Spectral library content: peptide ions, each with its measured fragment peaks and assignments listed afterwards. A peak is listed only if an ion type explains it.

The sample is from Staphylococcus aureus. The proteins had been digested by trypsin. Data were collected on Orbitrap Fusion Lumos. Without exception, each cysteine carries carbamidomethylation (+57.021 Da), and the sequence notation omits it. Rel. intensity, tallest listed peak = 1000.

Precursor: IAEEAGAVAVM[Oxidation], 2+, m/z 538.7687
157.133,79 a2
166.053,1000 y1
185.128,107 b2
201.087,52 int AE
201.123,47 y2-CH4SO
265.121,354 y2
299.172,62 int AGAV
314.173,52 b3
330.129,92 int AEE
336.158,82 y3
435.228,49 y4
642.308,192 b7
741.378,155 b8
Est. probability: 0.99

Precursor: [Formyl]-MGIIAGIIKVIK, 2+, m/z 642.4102
129.102,68 y1-H2O
130.086,24 y1-NH3
147.113,61 y1
157.133,30 int IA-CO
160.043,15 b1
185.128,30 int IA
199.053,13 b2-H2O
217.064,37 b2
242.150,52 int IAG
242.186,80 y2-H2O
260.197,57 y2
284.198,26 int GII
302.153,480 a3
312.139,18 b3-H2O
330.148,822 b3
341.254,36 y3-H2O
355.234,109 int GIIA
359.266,52 y3
385.777,33 y7++
412.293,23 int GIIK
421.296,58 y8++
443.232,273 b4
454.338,33 int IIKV
487.360,108 y4
514.270,64 b5
571.290,63 b6
600.442,126 y5
684.375,51 b7
713.523,43 y6
770.549,677 y7
797.456,18 b8
841.586,1000 y8
954.670,916 y9
1024.620,134 b10
1137.702,42 b11
1283.806,116 precursor
Est. probability: 0.85